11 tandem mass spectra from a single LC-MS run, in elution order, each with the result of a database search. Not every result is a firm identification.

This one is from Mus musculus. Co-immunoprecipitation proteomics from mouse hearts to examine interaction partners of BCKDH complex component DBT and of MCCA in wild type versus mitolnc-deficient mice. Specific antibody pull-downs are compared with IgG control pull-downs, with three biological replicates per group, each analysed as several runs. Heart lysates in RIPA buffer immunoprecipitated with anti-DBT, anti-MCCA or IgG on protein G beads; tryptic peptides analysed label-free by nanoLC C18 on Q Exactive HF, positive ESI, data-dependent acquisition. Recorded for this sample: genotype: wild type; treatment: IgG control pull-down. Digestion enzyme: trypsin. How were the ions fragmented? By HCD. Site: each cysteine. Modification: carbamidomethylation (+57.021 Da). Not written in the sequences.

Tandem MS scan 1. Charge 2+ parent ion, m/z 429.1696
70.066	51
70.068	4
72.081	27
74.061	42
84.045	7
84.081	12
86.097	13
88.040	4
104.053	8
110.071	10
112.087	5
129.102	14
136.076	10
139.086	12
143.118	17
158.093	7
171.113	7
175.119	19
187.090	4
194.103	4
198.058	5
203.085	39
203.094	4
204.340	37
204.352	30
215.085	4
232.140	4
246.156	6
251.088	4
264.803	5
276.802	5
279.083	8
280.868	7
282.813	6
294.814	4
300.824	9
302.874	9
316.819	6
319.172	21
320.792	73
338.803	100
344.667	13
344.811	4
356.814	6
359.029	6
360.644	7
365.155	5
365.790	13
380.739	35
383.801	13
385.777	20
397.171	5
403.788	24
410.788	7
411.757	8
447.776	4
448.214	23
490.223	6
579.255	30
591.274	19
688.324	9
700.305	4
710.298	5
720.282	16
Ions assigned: y1 175.119 | y2 232.140 | y3 319.172 | y4 448.214 | y5 579.255 | y6 710.298 | b2 279.083 | y1-NH3 158.093 | b2-CH4SO 215.085 | a2 251.088 | prec-CH4SO^2 397.171 | immonium M 104.053 | immonium R-NH3 112.087
Interpretation: M(ox)MMQ(deam)SGR, highly likely, 85%

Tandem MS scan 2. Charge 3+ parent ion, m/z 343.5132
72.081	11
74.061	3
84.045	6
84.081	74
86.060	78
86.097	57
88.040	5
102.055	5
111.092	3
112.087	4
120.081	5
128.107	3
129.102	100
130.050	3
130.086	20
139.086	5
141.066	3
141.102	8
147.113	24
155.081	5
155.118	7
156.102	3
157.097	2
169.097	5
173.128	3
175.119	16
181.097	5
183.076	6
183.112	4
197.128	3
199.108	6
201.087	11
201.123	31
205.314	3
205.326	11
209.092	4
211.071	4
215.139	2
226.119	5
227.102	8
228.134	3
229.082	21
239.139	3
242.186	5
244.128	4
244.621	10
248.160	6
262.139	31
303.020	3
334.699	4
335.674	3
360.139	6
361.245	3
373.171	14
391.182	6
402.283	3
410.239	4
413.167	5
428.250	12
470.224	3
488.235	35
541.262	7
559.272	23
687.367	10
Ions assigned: y1 147.113 | y1^2 74.061 | y2 262.139 | y3 391.182 | y4 488.235 | y4^2 244.621 | y5 559.272 | y6 687.367 | b2 229.082 | y1-H2O 129.102 | y1-NH3 130.086 | y2-H2O 244.128 | y3-H2O 373.171 | y4-H2O 470.224 | y5-H2O 541.262 | y6-NH3^2 335.674 | b2-H2O 211.071 | a1 86.060 | a2 201.087 | internal AP-CO 141.102 | internal AP 169.097 | internal PE-CO 199.108 | internal PE-H2O 209.092 | internal PE 227.102 | internal IK 242.186 | internal APED 413.167 | internal DIKA 428.250 | immonium E-H2O 84.045 | immonium K-NH3 84.081 | immonium L/I 86.097 | immonium D 88.040 | immonium E 102.055
Interpretation: (ac)-ADIKAPEDK, highly likely, 85%
Protein match: ATP synthase F(1) complex subunit gamma, mitochondrial (Atp5f1c, Q91VR2)

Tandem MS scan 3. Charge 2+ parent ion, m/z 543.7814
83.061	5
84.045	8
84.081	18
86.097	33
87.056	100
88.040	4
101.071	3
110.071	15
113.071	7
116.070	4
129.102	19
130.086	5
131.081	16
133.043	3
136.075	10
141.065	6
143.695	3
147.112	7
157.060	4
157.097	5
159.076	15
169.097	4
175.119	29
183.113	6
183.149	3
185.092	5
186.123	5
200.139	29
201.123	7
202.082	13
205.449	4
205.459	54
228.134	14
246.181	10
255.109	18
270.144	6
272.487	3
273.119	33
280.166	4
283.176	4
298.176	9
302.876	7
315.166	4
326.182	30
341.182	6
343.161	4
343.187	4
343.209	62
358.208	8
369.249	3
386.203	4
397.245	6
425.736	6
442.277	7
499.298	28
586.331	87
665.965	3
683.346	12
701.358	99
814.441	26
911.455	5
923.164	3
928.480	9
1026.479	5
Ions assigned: y1 175.119 | y3 343.209 | y4 442.277 | y5 499.298 | y6 586.331 | y7 701.358 | y8 814.441 | y9 928.480 | b2 159.076 | b3 273.119 | b4 386.203 | y3-NH3 326.182 | y7-H2O 683.346 | y9-NH3 911.455 | b2-H2O 141.065 | b3-H2O 255.109 | a2 131.081 | a4 358.208 | internal GV-CO 129.102 | internal GV 157.097 | internal PA 169.097 | internal NL-CO 200.139 | internal SN 202.082 | internal NL 228.134 | internal SNL 315.166 | internal SGVP 341.182 | internal NLD 343.161 | immonium L/I 86.097 | immonium N 87.056 | immonium D 88.040
Interpretation: ASNLDSGVPAR, more likely than not, 75%

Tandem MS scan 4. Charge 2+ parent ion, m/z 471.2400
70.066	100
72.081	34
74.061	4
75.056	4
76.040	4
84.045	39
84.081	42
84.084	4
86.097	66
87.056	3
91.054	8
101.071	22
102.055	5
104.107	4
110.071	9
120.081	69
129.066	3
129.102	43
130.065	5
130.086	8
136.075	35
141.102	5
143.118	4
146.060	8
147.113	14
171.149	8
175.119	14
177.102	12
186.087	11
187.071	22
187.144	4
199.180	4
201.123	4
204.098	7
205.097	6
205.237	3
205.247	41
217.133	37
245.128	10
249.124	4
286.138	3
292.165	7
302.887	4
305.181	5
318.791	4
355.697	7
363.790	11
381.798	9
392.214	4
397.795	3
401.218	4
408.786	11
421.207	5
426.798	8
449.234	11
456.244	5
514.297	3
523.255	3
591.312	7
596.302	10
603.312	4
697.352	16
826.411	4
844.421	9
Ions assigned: y1 147.113 | y3 305.181 | y4 392.214 | y5 449.234 | y6 596.302 | y7 697.352 | y8 844.421 | b2 245.128 | y1-H2O 129.102 | y1-NH3 130.086 | y8-H2O 826.411 | a2 217.133 | immonium P 70.066 | immonium T 74.061 | immonium K-NH3 84.081 | immonium F 120.081
Interpretation: PFTFGSGTK, almost certain, 98%

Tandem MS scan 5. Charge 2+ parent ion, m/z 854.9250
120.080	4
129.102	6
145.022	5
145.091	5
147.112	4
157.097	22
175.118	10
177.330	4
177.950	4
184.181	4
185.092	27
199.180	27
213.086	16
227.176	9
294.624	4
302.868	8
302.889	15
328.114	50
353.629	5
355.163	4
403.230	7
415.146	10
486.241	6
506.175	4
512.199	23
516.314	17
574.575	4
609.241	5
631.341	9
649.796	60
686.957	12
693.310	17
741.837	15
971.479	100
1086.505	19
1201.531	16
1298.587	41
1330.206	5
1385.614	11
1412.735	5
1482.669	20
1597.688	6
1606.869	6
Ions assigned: y1 175.118 | y3 403.230 | y4 516.314 | y5 631.341 | y8 971.479 | y8^2 486.241 | y9 1086.505 | y11 1298.587 | y11^2 649.796 | y12 1385.614 | y12^2 693.310 | y13 1482.669 | y13^2 741.837 | b2 227.176 | a2 199.180 | internal PS-CO 157.097 | internal PS 185.092 | internal T(-h2o)E 213.086 | internal T(-h2o)ED 328.114 | internal ST(-h2o)ED 415.146 | internal PST(-h2o)ED 512.199
Interpretation: IIPST(-h2o)EDPNEDIVER, about even, 50%; alternatively IIPSTE(-h2o)DPNEDIVER, less likely, 35%
Protein match: Immunoglobulin J chain (Jchain, P01592)

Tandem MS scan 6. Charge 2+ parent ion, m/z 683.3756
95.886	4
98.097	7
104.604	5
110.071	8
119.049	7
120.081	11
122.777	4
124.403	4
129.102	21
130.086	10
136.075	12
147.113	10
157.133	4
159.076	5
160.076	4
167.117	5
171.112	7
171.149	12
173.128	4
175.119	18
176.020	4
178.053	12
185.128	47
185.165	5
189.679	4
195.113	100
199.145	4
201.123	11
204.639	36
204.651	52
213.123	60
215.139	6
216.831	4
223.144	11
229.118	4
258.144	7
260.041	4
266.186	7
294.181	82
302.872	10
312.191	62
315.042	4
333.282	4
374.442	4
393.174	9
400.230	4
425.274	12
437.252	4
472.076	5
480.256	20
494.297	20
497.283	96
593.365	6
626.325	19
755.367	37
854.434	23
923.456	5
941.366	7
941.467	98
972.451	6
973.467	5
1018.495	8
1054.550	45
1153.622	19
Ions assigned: y1 175.119 | y3 400.230 | y4 497.283 | y5 626.325 | y6 755.367 | y7 854.434 | y8 941.467 | y9 1054.550 | y10 1153.622 | b2 213.123 | b3 312.191 | b4 425.274 | y4-NH3 480.256 | y8-H2O 923.456 | b2-H2O 195.113 | b3-H2O 294.181 | b5-H2O 494.297 | b6-H2O 593.365 | a1 98.097 | a2 185.128 | internal IS-CO 173.128 | internal IS 201.123 | internal VE 229.118
Interpretation: (+26)-VSVISVEEPPQR, highly likely, 85%
Protein match: Electron transfer flavoprotein subunit beta (Etfb, Q9DCW4)

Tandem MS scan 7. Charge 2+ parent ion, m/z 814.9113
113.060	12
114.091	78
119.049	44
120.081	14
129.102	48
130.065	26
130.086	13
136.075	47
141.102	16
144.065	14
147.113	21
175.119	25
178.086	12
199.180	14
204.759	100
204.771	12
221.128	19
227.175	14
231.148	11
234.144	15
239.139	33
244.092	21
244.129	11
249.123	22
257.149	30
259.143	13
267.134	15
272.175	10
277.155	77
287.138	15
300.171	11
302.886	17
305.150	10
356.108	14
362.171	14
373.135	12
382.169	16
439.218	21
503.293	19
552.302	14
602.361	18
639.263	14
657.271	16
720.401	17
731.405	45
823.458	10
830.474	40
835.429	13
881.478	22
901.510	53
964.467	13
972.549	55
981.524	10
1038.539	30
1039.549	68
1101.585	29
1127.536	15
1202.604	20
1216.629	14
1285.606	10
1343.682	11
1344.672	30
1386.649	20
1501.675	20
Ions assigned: y1 175.119 | y4 503.293 | y5 602.361 | y6 731.405 | y7 830.474 | y8 901.510 | y9 972.549 | y10 1101.585 | y12 1344.672 | b5 657.271 | b2-H2O 267.134 | b5-H2O 639.263 | a1 144.065 | a2 257.149 | internal DQE 373.135
Interpretation: (ac)-EIDQEAAVEVSQLR, more likely than not, 80%

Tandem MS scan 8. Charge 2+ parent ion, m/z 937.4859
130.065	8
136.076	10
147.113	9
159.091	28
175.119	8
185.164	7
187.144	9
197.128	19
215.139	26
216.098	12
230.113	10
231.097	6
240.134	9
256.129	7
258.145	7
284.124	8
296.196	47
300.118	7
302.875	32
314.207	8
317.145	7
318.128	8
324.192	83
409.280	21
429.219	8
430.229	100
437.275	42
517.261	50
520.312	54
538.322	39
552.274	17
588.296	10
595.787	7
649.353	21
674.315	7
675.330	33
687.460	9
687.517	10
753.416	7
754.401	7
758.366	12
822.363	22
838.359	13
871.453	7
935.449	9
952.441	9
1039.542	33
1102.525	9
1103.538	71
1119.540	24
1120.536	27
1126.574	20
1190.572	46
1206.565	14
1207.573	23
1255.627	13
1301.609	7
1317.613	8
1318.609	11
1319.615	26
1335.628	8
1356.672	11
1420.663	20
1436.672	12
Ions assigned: y1 147.113 | y4 430.229 | y5 517.261 | y6 588.296 | y8 822.363 | y9 935.449 | y11 1103.538 | y11^2 552.274 | y12 1190.572 | y12^2 595.787 | y2-H2O 258.145 | y13-NH3 1301.609 | y15-NH3^2 758.366 | b3-H2O 324.192 | b4-H2O 437.275 | b5-H2O 538.322 | b7-H2O 753.416 | b7-NH3 754.401 | a2 215.139 | a3 314.207 | internal QS 216.098 | internal TQ 230.113 | internal SPA 256.129 | internal PGE 284.124 | internal TQS 317.145
Interpretation: EIVLTQSPALM(diox)AASPGEK, highly likely, 85%
Protein match: Immunoglobulin kappa variable 4-53 (Igkv4-53, A0A0G2JFC6)

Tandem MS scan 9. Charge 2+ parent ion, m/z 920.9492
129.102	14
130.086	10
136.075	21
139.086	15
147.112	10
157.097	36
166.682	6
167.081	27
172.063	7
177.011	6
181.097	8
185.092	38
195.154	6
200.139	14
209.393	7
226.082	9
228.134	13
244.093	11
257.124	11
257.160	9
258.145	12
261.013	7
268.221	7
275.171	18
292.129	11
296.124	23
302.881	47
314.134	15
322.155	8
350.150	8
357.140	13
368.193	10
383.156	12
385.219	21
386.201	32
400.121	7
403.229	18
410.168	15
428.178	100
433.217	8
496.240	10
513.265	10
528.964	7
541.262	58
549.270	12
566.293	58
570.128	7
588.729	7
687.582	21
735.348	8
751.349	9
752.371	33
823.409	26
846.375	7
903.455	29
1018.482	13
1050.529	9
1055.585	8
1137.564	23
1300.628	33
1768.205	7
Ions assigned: y1 147.112 | y2 275.171 | y3 403.229 | y4 566.293 | y5 752.371 | y6 823.409 | y8 1050.529 | y9 1137.564 | y10 1300.628 | b2 185.092 | b3 314.134 | b4 428.178 | b5 541.262 | b9 1018.482 | y1-H2O 129.102 | y1-NH3 130.086 | y2-H2O 257.160 | y2-NH3 258.145 | y3-H2O 385.219 | y3-NH3 386.201 | y4-NH3 549.270 | y5-NH3 735.348 | b2-H2O 167.081 | b3-H2O 296.124 | b4-H2O 410.168 | a2 157.097 | a5 513.265 | internal NI-CO 200.139 | internal EN-H2O 226.082 | internal NI 228.134 | internal EN 244.093 | internal QQ 257.124 | internal YQ 292.129 | internal WY-CO 322.155 | internal WY 350.150 | immonium Y 136.075
Interpretation: (+26)-ASENIYSNLAWYQQK, highly likely, 90%

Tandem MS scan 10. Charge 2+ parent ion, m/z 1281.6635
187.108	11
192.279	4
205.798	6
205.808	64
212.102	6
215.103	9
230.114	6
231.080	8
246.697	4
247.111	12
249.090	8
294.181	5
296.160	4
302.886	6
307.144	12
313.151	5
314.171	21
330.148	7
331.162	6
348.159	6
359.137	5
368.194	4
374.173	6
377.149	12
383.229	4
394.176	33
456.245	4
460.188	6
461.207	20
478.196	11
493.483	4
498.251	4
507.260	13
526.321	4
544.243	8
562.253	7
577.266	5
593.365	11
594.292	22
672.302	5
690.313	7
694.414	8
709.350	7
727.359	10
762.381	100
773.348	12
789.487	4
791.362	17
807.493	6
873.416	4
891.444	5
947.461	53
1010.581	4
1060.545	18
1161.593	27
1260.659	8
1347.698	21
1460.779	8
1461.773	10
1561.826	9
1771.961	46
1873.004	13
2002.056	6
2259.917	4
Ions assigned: y2 307.144 | y3 394.176 | y4 507.260 | y5 594.292 | y7 762.381 | y9 947.461 | y10 1060.545 | y11 1161.593 | y12 1260.659 | y13 1347.698 | y14 1460.779 | y15 1561.826 | y17 1771.961 | y18 1873.004 | b2 215.103 | b3 314.171 | b4 461.207 | b5 562.253 | b6 690.313 | b7 791.362 | y3-NH3 377.149 | y5-NH3 577.266 | y8-NH3 873.416 | b3-H2O 296.160 | b5-H2O 544.243 | b6-H2O 672.302 | b7-CH4SO 727.359 | b7-H2O 773.348 | a2 187.108 | internal TQ-H2O 212.102 | internal TQ 230.114 | internal M(ox)T-H2O 231.080 | internal VM(ox) 247.111 | internal M(ox)T 249.090 | internal TQT-H2O 313.151 | internal VM(ox)T-H2O 330.148 | internal TQT 331.162 | internal VM(ox)T 348.159 | internal PASIS 456.245 | internal M(ox)TQT 478.196 | y14 M+1 1461.773
Interpretation: DVVM(ox)TQTPLTLSVTIGQPASISCK, almost certain, 99%

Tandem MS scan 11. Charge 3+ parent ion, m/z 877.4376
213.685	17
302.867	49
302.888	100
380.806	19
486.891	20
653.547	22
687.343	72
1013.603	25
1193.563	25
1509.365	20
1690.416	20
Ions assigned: -
Interpretation: not identified